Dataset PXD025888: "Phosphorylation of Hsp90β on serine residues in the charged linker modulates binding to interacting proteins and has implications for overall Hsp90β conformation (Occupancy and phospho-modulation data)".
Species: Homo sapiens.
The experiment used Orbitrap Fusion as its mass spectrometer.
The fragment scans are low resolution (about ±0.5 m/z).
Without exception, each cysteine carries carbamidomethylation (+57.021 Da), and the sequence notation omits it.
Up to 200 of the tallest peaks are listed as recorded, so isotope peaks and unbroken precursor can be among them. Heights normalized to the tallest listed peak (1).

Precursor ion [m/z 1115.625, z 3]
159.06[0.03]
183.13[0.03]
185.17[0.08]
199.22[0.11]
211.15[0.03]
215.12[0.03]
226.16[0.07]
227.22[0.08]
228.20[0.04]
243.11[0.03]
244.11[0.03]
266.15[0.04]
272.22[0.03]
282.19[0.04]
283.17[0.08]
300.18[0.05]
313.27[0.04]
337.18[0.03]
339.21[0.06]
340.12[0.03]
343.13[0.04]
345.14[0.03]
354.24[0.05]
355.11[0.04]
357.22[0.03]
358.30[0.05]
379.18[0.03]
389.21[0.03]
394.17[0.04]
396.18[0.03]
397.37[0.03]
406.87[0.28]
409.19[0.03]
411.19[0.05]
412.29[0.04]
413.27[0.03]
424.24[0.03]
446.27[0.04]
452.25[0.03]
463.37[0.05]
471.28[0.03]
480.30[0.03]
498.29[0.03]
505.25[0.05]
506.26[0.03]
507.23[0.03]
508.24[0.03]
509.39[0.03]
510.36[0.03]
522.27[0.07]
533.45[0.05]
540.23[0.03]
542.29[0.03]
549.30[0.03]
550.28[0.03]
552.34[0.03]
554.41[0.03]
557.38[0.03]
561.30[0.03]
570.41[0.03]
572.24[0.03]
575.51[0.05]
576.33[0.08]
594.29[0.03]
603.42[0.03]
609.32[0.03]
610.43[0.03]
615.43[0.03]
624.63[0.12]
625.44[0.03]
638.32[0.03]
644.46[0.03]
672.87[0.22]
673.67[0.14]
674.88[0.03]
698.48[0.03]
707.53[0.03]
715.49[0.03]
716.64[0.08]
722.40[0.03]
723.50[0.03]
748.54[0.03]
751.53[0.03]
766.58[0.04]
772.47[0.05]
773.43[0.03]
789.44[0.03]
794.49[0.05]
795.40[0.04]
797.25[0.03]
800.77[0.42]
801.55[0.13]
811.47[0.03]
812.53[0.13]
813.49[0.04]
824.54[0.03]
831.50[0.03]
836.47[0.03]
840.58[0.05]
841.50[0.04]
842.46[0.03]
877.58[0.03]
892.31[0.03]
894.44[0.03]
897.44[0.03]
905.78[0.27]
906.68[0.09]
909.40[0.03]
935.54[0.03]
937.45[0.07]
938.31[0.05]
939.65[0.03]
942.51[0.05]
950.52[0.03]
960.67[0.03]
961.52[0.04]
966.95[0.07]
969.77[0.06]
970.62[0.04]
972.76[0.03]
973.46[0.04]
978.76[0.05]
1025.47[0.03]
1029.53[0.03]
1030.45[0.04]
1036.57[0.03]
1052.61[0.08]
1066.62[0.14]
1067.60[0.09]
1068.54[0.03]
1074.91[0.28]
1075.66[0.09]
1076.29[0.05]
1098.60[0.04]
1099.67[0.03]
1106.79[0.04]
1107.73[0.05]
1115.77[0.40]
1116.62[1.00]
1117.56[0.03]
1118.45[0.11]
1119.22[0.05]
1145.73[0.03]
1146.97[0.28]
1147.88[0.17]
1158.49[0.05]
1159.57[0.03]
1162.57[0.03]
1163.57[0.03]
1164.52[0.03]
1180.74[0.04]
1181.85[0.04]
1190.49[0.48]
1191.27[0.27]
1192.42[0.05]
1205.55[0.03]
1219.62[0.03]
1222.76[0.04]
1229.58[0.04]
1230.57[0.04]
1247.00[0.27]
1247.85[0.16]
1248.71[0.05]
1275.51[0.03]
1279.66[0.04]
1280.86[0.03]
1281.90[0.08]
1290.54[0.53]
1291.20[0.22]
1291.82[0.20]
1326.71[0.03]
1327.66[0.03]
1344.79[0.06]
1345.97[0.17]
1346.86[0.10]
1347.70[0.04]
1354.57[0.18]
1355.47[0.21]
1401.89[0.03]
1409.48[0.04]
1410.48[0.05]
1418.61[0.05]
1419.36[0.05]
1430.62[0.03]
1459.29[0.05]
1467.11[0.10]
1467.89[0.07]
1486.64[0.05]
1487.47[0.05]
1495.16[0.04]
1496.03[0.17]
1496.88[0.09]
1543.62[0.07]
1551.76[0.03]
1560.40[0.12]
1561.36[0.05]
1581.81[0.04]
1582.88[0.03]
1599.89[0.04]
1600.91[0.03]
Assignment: ILEGPQQSLSGSPLQPIPASPPPQIPPGLR[Label:13C(6)15N(4)]PR[Label:13C(6)15N(4)]
Match confidence: confident, 99%
Alternative assignments: -
Formula: C138[13C]12H246N34[15N]8O43 | Protein: DNA-directed RNA polymerase I subunit RPA34 (POLR1G, O15446) | Position in protein: 117-148 | Species: Homo sapiens | Observed mass: 3343.853 Da | Stretches of unproven order: E3-G4, S10-G11, P13-L14, P16-I17, P18-A19, P22-Q24, P27-G28, L29-R30
Annotated peaks:
185.17 → y1
199.22 → a2
227.22 → b2
282.19 → y2
358.30 → y6(2+)
406.87 → y7(2+)
463.37 → y8(2+)
510.36 → b5
561.30 → y4
624.63 → y11(2+)
638.32 → b6
672.87 → y12(2+)
715.49 → y6
716.64 → y13(2+)
794.49 → y7-H2O
800.77 → y15(2+)
812.53 → y7
813.49 → y7 13C
905.78 → y17(2+)
969.77 → y18(2+)
1074.91 → y20(2+)
1118.45 → y21(2+)
1146.97 → y22(2+) or b23(2+)
1190.49 → y23(2+)
1247.00 → y24(2+)
1290.54 → y25(2+)
1344.79 → y12
1354.57 → y26(2+)
1355.47 → b27-H2O(2+)
1418.61 → y27(2+)
1467.11 → y28(2+)
1599.89 → y15
1600.91 → y15 13C